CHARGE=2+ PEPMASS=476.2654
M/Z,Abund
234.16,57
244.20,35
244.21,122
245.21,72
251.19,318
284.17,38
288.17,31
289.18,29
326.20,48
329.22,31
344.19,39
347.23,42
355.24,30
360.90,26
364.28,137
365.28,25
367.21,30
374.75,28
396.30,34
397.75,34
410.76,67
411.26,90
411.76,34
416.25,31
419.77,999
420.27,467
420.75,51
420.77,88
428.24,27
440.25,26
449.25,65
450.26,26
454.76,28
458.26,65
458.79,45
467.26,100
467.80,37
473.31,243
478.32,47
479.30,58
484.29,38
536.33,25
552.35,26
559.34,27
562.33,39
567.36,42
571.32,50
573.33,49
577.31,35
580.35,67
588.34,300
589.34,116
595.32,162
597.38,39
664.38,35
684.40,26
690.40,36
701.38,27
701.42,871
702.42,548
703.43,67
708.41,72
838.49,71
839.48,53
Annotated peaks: 244.21: y(2); 473.31: y(4); 588.34: y(5); 701.42: y(6); 838.49: y(7); 419.77: y(7)^2+; 251.19: b(2); 364.28: b(3); 479.30: b(4); 580.35: b(5); 708.41: b(6); 355.24: y(3)-NH3; 571.32: y(5)-NH3; 684.40: y(6)-NH3; 562.33: b(5)-H2O; 690.40: b(6)-H2O; 467.26: parent-H2O^2+; 365.28: b(3) isotope; 589.34: y(5) isotope
Assignment: IHLDTQPK (99%)
Mass error: -2.4 ppm; Cleavages seen: 6 of 7; From protein: Dolichyl-diphosphooligosaccharide--protein glycosyltransferase subunit OST5 (OST5, Q92316); Position in protein: 20-27; Precursor neutral mass: 950.516 Da; Cleavage: one end was not made by the enzyme; Order not fixed by the main ion series: P7-K8

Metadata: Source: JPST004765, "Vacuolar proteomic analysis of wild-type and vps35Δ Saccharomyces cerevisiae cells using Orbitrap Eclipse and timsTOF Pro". Species sampled: Saccharomyces cerevisiae. Sample details: strain: BY4741; material: isolated vacuoles; genotype: wild type; time: stationary phase. Digestion enzyme: trypsin. Low-resolution MS/MS; allow 0.5 m/z on fragment masses.